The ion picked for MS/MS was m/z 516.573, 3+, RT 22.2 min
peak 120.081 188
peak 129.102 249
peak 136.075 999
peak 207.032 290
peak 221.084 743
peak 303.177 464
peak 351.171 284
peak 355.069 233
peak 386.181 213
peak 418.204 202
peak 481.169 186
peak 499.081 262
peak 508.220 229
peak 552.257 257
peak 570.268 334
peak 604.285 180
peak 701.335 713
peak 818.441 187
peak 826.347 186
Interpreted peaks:
m/z 303.177: y2
m/z 418.204: y3
m/z 604.285: y4
m/z 701.335: y5
m/z 351.171: y5^2
m/z 386.181: b3
m/z 570.268: b5
m/z 552.257: b5-H2O
m/z 120.081: F immonium
m/z 136.075: Y immonium
Candidate peptides:
1. HFTPSYNPWDQR | very high, 99%
Modifications: none
Chemical formula: C71H94N20O20
Calculated mass: 1546.6953 Da
Bond coverage: 6 of 11
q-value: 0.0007
Precursor neutral mass: 1546.697 Da
Stretches of unproven order: H1-T3, P4-S5, Y6-N7, Q11-R12

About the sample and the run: Conditions of this sample: material: biological traces on historical clothing; extract: SDS-PAGE single band, trypsin digest. The proteins underwent trypsin digestion. Spectrometer: Orbitrap Astral.